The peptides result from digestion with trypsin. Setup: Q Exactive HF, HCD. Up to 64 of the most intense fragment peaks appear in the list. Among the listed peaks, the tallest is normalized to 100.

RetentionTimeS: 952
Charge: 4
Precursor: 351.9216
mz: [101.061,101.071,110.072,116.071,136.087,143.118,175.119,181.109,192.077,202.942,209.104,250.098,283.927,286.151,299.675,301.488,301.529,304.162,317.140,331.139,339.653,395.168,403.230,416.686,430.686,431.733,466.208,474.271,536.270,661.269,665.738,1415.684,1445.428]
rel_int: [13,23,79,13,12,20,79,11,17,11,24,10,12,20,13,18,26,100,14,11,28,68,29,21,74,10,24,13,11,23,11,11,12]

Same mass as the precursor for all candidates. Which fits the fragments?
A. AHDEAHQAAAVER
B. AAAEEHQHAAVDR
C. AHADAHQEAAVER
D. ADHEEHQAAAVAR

A
Matched fragment ions of the b and y series: 10 for A, 1 for B, 8 for C and 1 for D.

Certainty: high, 99%
Peak assignments:
175.119  y1
304.162  y2
403.230  y3
474.271  y4
209.104  b2
661.269  b6
331.139  b6^2
395.168  b7^2
430.686  b8^2
466.208  b9^2
286.151  y2-H2O
181.109  a2
101.071  Q immonium
110.072  H immonium